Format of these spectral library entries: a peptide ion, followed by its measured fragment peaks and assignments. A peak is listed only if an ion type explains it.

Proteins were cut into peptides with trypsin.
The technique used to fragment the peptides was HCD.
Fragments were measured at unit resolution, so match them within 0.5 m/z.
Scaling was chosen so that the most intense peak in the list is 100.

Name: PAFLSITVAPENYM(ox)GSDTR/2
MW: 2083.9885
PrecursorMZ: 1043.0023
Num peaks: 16
169.0 52 b(2)+
276.1 100 y(2)+
316.1 96 b(3)+
401.2 47 a(4)+
411.2 15 b(4)-H2O+
429.2 28 b(4)+
516.2 27 b(5)+
535.1 16 y(5)+
601.4 16 a(6)+
712.4 25 b(7)-H2O+
811.5 29 b(8)-H2O+
1185.5 66 y(10)+
1238.4 17 y(11)-H2O+
1256.5 47 y(11)+
1257.6 17 y(11)+ isotope
1456.7 49 y(13)+
Probability: 0.99

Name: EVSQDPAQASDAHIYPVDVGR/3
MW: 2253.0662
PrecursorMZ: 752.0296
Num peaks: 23
201.1 87 a(2)+
229.1 17 b(2)+
314.1 19 y(3)-NH3+
331.1 82 y(3)+
446.1 18 y(4)+
642.3 92 y(6)+
643.2 11 y(6)+ isotope
800.1 11 y(15)++
805.4 100 y(7)+
848.3 65 y(16)++
905.9 12 y(17)++
918.4 45 y(8)+
919.4 27 y(8)+ isotope
1055.5 60 y(9)+
1056.5 11 y(9)+ isotope
1126.7 32 y(10)+
1127.6 21 y(10)+ isotope
1241.6 10 y(11)+
1242.6 10 y(11)+ isotope
1328.7 28 y(12)+
1329.6 17 y(12)+ isotope
1399.6 11 y(13)+
1400.5 12 y(13)+ isotope
Probability: 0.99